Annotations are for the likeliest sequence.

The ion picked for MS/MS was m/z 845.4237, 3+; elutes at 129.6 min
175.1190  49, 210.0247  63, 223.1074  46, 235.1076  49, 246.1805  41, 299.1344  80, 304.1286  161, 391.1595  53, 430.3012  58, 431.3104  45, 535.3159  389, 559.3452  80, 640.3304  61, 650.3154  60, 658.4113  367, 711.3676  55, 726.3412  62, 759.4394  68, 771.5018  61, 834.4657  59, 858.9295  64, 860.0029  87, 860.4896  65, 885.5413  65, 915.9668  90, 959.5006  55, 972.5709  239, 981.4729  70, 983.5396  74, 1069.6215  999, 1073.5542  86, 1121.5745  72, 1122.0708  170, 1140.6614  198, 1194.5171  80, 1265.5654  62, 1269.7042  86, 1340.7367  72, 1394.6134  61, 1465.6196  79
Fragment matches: 1069.6215 [y10], 535.3159 [y10 2+], 658.4113 [y6], 972.5709 [y9], 1140.6614 [y11], 304.1286 [b3-H2O], 1269.7042 [y12], 559.3452 [y5], 1194.5171 [b10], 299.1344 [internal PSN], 1465.6196 [b13], 1340.7367 [y13], 885.5413 [y8], 1265.5654 [b11], 771.5018 [y7], 1394.6134 [b12], 640.3304 [internal PSNIVE], 430.3012 [y4], 391.1595 [b4-H2O], 235.1076 [internal FS], 246.1805 [y2]
Candidate: ASYSMEFSKYAEAPSNIVEALVK 0.99
Modifications: none
Chemical formula: C114H176N26O37S
Precursor mass error: +3.2 ppm
Cleavages seen: 11 of 22
Source protein: Elongation factor G 1 (fusA, Q9HWD2)
Residues whose order the peaks leave open: A1-Y10, A20-L21, V22-K23

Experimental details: The biological material was derived from Pseudomonas aeruginosa PAO1. The study asks how Pseudomonas aeruginosa changes its proteome when it senses siderophores made by other microbes (xenosiderophores). PAO1 was grown under iron starvation with or without different xenosiderophores, and cell lysates were analysed by shotgun proteomics in biological triplicates. Conditions of this sample: strain: PAO1; material: cell lysate; medium: iron-starvation medium. Digested with trypsin. The spectra were recorded on Q Exactive.